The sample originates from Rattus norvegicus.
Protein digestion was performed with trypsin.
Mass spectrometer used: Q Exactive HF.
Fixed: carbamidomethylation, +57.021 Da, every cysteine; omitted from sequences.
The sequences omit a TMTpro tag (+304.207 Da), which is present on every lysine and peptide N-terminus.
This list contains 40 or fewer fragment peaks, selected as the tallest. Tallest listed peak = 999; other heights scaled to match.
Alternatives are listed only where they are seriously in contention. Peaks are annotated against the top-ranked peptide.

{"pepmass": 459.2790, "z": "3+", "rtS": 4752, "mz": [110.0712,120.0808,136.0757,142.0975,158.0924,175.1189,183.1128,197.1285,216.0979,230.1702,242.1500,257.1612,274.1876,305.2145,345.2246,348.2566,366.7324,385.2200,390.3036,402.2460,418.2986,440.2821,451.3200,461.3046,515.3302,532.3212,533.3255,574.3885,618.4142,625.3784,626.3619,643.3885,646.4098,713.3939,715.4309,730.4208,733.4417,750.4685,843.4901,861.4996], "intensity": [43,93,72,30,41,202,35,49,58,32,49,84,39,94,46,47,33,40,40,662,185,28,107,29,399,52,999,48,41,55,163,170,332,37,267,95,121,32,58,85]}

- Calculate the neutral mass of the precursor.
  Neutral mass = 3 × (m/z − 1.00728) = 1374.815 Da.

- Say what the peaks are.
    175.1189 y1
  274.1876 y2
  345.2246 y3
  402.2460 y4
  515.3302 y5
  643.3885 y6
  730.4208 y7
  418.2986 b1
  533.3255 b2
  646.4098 b3
  733.4417 b4
  861.4996 b5
  158.0924 y1-NH3
  257.1612 y2-NH3
  385.2200 y4-NH3
  626.3619 y6-NH3
  713.3939 y7-NH3
  715.4309 b4-H2O
  390.3036 a1
  618.4142 a3
  216.0979 int SQ
  242.1500 int QL
  305.2145 cleaved tag

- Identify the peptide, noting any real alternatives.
  LDLSQLGAVR
Estimated confidence: 99%

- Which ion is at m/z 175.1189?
  The peak at m/z 175.1189 comes from y1, that is, the last residue (R), charge 1+.

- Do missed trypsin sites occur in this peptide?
  Missed sites: 0.

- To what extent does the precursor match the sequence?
  Compared with the calculated m/z (459.2791), the error amounts to -0.3 ppm.